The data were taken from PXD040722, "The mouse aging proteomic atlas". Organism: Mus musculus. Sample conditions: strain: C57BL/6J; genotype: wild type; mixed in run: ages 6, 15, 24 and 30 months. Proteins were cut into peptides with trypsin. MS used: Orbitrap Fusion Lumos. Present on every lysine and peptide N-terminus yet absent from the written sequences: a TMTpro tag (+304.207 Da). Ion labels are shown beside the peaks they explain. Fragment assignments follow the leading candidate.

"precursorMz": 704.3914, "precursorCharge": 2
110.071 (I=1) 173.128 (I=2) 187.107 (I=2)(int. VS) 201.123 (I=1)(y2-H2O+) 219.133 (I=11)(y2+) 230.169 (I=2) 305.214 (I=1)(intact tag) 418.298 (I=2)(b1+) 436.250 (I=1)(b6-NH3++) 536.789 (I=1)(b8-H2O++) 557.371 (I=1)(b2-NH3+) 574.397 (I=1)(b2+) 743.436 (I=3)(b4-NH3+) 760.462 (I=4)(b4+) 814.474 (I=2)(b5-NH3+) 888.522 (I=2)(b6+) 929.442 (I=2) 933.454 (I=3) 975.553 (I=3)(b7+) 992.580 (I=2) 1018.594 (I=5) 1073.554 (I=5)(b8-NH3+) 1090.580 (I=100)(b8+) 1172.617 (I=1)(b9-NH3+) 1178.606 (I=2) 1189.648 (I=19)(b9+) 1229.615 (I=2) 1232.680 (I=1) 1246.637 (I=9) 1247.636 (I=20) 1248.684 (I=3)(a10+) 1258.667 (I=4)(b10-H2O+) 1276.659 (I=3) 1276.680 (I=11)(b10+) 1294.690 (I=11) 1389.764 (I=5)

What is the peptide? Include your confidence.
LRGEAGSDVSL
Confidence: 99%
Other candidates: none in contention

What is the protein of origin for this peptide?
Choline transporter-like protein 2 (Slc44a2, Q8BY89), residues 286 to 296.